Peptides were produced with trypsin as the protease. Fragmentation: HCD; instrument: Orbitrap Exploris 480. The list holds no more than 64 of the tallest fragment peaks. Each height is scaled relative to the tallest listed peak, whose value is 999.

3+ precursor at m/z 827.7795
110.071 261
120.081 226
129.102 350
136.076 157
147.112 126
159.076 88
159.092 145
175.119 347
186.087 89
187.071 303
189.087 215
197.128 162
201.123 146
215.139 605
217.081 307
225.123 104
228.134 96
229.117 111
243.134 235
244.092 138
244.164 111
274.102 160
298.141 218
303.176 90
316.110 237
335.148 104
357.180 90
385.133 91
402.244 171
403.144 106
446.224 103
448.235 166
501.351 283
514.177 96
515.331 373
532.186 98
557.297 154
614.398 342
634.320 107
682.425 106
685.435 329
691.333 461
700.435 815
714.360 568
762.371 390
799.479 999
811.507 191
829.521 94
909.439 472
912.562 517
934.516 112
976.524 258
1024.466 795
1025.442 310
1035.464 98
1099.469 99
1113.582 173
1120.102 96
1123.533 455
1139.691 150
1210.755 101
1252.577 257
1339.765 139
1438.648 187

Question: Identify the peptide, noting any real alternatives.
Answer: {"ELADENQTLKEANLLNAVIVQR": "firm"}

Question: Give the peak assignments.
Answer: 175.119: y1 | 215.139: a2 | 225.123: b2-H2O | 243.134: b2 | 303.176: y2 | 402.244: y3 | 515.331: y4 | 614.398: y5 | 685.435: y6 | 799.479: y7 | 912.562: y8 | 1120.102: y20++ | 1139.691: y10 | 1339.765: y12
Likely also present: SEGEEVDFAGWLC[Carbamidomethyl]R, 2+, precursor 827.86. Ions: 217.081: b2 | 274.102: b3 | 335.148: y2 | 403.144: b4 | 448.235: y3 | 532.186: b5 | 691.333: y5 | 762.371: y6 | 909.439: y7 | 1024.466: y8 | 1123.533: y9 | 1252.577: y10 | 1438.648: y12